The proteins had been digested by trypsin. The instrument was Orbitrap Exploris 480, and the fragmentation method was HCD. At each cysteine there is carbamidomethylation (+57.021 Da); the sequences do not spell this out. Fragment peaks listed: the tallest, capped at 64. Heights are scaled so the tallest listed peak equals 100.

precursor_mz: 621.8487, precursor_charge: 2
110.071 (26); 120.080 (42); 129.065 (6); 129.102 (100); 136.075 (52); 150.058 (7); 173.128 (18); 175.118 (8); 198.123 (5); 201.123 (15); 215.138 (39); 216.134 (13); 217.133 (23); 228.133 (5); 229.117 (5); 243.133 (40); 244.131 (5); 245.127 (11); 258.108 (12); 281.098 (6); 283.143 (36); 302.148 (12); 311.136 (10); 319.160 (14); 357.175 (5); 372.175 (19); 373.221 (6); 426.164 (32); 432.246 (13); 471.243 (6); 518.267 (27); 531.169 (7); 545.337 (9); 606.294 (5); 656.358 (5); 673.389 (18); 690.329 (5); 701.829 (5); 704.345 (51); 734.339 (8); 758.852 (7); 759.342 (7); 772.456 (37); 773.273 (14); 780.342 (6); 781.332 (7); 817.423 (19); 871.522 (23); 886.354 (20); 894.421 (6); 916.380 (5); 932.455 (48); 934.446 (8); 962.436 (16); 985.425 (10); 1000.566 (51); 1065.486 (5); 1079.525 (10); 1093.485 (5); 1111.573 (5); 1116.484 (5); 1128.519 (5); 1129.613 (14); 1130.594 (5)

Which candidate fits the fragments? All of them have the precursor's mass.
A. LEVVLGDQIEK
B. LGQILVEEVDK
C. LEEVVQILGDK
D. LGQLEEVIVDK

Candidate C, LEEVVQILGDK. Totals of matched b and y ions: 3 for A, 1 for B, 11 for C and 1 for D.

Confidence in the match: 0.99
Peak annotations:
m/z 319.16: y3+ +GDK
m/z 432.25: y4+ +L
m/z 545.34: y5+ +I
m/z 673.39: y6+ +Q
m/z 772.46: y7+ +V
m/z 871.52: y8+ +V
m/z 1000.57: y9+ +E
m/z 1129.61: y10+ +E
m/z 243.13: b2+ +LE
m/z 372.18: b3+ +E
m/z 471.24: b4+ +V
m/z 129.10: y1-H2O+
m/z 244.13: y2-H2O+
m/z 656.36: y6-NH3+
m/z 215.14: a2+